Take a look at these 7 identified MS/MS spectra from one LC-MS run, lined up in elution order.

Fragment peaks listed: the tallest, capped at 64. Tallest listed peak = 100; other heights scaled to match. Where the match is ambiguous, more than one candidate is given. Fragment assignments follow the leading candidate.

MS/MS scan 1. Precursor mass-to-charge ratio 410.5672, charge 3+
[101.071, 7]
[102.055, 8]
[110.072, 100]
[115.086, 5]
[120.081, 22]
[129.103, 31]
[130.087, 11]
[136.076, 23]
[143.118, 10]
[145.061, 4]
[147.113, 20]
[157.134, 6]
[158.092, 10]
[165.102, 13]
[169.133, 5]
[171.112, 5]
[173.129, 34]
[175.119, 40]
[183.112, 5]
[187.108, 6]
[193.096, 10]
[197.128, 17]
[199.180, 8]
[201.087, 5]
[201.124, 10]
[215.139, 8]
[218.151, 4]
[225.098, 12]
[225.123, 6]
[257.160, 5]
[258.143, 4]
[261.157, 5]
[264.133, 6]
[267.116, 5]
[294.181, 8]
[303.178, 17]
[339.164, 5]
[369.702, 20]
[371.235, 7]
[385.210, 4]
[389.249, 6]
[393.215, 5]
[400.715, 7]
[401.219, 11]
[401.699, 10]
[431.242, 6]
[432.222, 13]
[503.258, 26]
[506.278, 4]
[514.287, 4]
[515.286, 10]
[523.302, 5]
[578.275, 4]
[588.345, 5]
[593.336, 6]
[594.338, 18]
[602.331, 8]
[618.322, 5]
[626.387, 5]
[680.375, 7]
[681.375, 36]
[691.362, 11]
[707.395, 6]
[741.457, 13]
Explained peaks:
158.092  y1-NH3
173.129  a2
175.119  y1
183.112  b2-H2O
201.124  b2
257.160  y4-H2O(2+)
258.143  b3
371.235  y6(2+)
506.278  y10-H2O(2+)
515.286  y10(2+)
626.387  y5-H2O
741.457  y6
ID: TVGSGSPLKIDR (probable)

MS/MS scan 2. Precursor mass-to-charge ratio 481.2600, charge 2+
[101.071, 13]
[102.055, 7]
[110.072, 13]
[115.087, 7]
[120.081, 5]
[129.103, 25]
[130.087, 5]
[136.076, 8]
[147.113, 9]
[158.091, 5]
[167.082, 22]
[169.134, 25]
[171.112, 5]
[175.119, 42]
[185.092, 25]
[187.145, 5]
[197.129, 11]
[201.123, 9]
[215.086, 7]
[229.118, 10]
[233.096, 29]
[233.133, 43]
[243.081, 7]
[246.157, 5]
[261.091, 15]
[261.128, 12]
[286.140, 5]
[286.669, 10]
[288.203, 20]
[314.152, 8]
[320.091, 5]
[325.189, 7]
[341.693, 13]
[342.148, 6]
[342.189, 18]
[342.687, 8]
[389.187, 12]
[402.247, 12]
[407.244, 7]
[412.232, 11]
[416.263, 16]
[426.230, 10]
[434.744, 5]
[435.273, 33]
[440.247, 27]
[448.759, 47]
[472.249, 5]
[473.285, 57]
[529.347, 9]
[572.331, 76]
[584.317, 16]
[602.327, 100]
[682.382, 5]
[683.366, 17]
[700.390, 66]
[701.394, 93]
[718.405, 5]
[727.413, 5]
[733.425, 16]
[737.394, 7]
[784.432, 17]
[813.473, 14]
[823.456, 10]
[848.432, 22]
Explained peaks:
158.091  y1-NH3
171.112  b2
175.119  y1
246.157  y2
286.140  b3
416.263  y4
529.347  y5
727.413  y7-CH4SO
784.432  y8-CH4SO
848.432  y8
ID: IGDM(+15.99)IAVAR (probable)
Probably co-isolated: M(+15.99)LQHFIR [z=2] - b2 261.128, y2 288.203, b3 389.187, y3 435.273, y4 572.331, y5 700.390, y6 813.473

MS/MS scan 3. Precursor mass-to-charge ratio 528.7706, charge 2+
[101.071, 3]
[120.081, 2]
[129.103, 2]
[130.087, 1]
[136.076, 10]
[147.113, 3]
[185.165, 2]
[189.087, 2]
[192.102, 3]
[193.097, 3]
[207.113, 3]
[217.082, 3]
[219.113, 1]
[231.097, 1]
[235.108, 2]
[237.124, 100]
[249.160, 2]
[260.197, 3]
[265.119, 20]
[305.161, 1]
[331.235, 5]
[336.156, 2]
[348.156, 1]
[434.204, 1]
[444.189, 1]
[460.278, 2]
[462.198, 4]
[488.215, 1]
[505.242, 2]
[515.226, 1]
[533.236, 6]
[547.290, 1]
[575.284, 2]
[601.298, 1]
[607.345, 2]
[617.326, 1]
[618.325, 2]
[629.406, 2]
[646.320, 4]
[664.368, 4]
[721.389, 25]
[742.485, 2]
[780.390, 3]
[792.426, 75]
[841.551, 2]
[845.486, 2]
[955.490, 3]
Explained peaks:
120.081  Imm-F
129.103  y1-H2O
130.087  y1-NH3
136.076  Imm-Y
147.113  y1
207.113  YA-CO internal
235.108  YA internal
237.124  a2
260.197  y2
265.119  b2
331.235  y3
336.156  b3
348.156  FEA internal
460.278  y4
607.345  y5
664.368  y6
721.389  y7
792.426  y8
955.490  y9
ID: TYAGGFEALK (secure)

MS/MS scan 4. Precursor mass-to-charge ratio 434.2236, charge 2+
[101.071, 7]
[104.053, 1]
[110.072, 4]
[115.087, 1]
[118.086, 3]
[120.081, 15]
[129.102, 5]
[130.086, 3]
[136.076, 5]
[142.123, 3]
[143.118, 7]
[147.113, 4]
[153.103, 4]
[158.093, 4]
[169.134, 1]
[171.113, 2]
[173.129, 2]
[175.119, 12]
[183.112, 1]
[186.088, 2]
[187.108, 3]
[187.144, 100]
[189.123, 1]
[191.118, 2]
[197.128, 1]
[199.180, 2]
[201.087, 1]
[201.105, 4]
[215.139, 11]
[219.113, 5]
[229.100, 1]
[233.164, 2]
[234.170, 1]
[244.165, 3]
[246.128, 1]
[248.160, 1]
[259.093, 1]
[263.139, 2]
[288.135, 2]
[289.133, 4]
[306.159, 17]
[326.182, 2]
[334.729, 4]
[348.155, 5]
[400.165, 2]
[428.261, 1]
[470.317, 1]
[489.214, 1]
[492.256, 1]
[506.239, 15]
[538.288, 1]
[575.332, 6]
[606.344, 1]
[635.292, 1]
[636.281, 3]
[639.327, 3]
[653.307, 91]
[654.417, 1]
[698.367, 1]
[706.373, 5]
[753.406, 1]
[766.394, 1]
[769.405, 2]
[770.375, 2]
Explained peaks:
104.053  Imm-M
120.081  Imm-F
158.093  y1-NH3
175.119  y1
187.144  a2
191.118  FA-CO internal
197.128  b2-H2O
201.087  AE internal
215.139  b2
219.113  FA internal
289.133  y2-NH3
306.159  y2
348.155  FAE internal
489.214  y4-NH3
506.239  y4
635.292  y5-H2O
636.281  y5-NH3
653.307  y5
766.394  y6
ID: TIFAEMR (secure)

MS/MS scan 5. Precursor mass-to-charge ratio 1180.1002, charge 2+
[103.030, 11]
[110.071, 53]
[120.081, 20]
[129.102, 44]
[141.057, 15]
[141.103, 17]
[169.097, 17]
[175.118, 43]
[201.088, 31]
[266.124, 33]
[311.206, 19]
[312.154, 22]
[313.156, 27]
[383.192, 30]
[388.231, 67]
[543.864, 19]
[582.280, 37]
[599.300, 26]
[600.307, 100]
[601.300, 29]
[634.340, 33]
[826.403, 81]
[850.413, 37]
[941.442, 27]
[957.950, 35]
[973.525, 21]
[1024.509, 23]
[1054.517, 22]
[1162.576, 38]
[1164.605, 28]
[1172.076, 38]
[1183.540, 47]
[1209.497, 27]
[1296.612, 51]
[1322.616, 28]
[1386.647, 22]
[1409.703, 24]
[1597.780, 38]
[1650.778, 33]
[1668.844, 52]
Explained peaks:
175.118  y1
311.206  b3-H2O
388.231  y3
600.307  y5
826.403  y7
1183.540  y10
1296.612  y11
1409.703  y12
1597.780  y14
ID: KSIAQYATSLIENNPEPDNVR (probable)

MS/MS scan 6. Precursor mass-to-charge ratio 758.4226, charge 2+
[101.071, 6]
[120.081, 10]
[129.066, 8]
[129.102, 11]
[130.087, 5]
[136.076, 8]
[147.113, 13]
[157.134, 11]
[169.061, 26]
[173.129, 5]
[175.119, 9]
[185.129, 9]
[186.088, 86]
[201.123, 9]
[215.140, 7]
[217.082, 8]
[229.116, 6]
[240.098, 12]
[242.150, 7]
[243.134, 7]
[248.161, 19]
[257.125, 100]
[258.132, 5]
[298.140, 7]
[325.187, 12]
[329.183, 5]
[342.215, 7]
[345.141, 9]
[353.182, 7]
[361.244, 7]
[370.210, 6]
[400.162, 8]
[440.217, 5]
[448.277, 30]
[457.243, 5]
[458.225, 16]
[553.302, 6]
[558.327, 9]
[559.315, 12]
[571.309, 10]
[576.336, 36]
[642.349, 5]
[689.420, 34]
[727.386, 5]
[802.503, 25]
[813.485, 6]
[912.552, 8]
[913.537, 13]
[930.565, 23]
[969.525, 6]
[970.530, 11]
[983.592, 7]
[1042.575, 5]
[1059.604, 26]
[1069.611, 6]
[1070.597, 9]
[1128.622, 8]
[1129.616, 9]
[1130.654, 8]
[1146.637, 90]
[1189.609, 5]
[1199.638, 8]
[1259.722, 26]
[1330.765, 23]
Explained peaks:
101.071  Imm-Q
129.102  y1-H2O
130.087  y1-NH3
147.113  y1
157.134  AL-CO internal
169.061  b2-NH3
173.129  LS-CO internal
185.129  AL internal
186.088  b2
201.123  LS internal
215.140  LT internal
217.082  SE internal
240.098  b3-NH3
242.150  QL internal
248.161  y2
257.125  b3
329.183  IQS internal
342.215  a4
345.141  SEQ internal
353.182  b4-NH3
361.244  y3
370.210  b4
440.217  b5-NH3
448.277  y4
457.243  b5
458.225  LSEQ internal
558.327  y5-H2O
559.315  y5-NH3
576.336  y5
689.420  y6
802.503  y7
912.552  y8-H2O
913.537  y8-NH3
930.565  y8
1042.575  y9-NH3
1059.604  y9
1128.622  y10-H2O
1129.616  y10-NH3
1146.637  y10
1259.722  y11
1330.765  y12
ID: GQALSEQLIQSLTK (secure)

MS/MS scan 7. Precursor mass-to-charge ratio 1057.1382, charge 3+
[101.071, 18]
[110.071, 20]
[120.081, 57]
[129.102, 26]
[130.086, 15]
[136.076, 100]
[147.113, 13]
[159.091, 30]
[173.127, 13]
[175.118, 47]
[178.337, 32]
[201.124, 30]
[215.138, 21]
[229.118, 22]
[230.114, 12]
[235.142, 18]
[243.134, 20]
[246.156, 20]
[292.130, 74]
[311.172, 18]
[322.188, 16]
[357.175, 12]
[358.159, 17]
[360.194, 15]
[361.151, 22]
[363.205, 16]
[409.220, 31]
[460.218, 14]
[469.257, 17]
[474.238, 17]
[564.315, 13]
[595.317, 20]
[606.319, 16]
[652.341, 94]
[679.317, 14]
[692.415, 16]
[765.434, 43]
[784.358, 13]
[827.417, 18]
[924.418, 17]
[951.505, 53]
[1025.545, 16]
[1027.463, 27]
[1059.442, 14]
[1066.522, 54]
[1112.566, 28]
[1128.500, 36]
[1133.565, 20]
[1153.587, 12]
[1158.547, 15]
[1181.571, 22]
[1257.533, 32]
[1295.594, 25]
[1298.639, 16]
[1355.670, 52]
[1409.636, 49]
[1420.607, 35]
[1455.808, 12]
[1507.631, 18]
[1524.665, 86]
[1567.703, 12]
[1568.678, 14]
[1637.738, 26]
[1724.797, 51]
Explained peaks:
101.071  Imm-Q
110.071  Imm-H
120.081  Imm-F
136.076  Imm-Y
175.118  y1
201.124  a2
229.118  b2
230.114  SAA internal
322.188  y2
357.175  ELGG internal
358.159  b3
469.257  y3
606.319  y4
784.358  y11(2+)
924.418  b9
1027.463  y7
1128.500  y8
1158.547  b11
1257.533  y9
1420.607  y10
1567.703  y11
ID: DLELGGHMASFQSSAAFYETC(+57.02)FNHFFR (secure)
Probably co-isolated: AGYVSIDNNDDWLGSVYAR [z=2] - y2 246.156, b3 292.130, y3 409.220, y5 595.317, y6 652.341, y8 951.505, y11 1295.594, y12 1409.636, y13 1524.665, y15 1724.797

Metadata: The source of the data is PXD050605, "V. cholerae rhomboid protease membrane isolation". Source species: Vibrio cholerae O1 biovar El Tor str. N16961. Conditions of this sample: strain: N16961; material: membrane fraction; fraction: gel band 10. Proteins were cut into peptides with trypsin. Which instrument? Orbitrap Fusion Lumos.